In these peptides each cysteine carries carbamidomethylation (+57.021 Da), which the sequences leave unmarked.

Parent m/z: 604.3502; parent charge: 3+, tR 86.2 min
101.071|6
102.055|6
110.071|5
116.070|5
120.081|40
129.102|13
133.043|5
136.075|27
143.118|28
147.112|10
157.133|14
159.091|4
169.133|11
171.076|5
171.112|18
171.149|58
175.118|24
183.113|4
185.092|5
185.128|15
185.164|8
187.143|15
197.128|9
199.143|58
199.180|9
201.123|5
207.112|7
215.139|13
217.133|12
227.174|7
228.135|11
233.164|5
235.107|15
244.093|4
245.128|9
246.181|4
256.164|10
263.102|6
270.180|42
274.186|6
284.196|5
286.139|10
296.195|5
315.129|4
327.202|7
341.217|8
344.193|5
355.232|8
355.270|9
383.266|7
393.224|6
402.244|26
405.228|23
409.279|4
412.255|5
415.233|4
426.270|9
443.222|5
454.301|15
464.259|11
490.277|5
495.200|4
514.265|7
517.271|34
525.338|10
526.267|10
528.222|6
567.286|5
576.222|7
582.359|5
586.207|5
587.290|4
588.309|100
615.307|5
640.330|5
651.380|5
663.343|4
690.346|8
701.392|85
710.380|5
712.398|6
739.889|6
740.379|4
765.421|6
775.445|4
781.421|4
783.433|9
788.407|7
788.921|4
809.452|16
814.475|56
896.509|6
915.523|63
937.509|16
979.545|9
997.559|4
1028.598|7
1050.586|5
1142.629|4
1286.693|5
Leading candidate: VVALAAGSNITLLADQVR
Match confidence: 0.99
Chemical formula: C79H139N23O25 | Theoretical neutral mass: 1810.0312 Da | Precursor mass error: -1.4 ppm | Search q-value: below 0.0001 | Order not fixed by the main ion series: S8-N9
Assignments: 175.118 y1, 274.186 y2, 402.244 y3, 517.271 y4, 588.309 y5, 701.392 y6, 814.475 y7, 915.523 y8, 1028.598 y9, 1286.693 y12, 199.143 b2, 270.180 b3, 383.266 b4, 454.301 b5, 525.338 b6, 582.359 b7, 783.433 b9, 896.509 b10, 997.559 b11, 651.380 b8-H2O, 765.421 b9-H2O, 979.545 b11-H2O, 171.149 a2, 355.270 a4, 143.118 VA-CO internal, 157.133 AL-CO internal, 171.112 VA internal, 185.128 AL internal, 187.143 IT-CO internal, 197.128 IT-H2O internal, 199.180 LL-CO internal, 215.139 IT internal, 227.174 LL internal, 228.135 NI internal, 244.093 DQ internal, 256.164 ALA internal, 284.196 VAL internal, 315.129 ADQ internal, 327.202 ALAA internal, 355.232 VALA internal, 101.071 Q immonium

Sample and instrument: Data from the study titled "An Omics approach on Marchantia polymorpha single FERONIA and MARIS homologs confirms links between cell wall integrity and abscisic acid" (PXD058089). The analysed material came from Marchantia polymorpha. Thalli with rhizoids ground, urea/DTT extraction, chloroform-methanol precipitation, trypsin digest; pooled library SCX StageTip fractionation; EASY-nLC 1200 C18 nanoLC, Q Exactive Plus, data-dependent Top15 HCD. The sample: run type: fraction series; material: thallus with rhizoids; pooled conditions: Tak-1, Tak-2, Mpfer-1, Mpmri-1; extract: strong cation exchange fractionation; fraction: SCX fraction 8. Enzyme: trypsin. Fragmentation by HCD; spectra measured on Q Exactive Plus.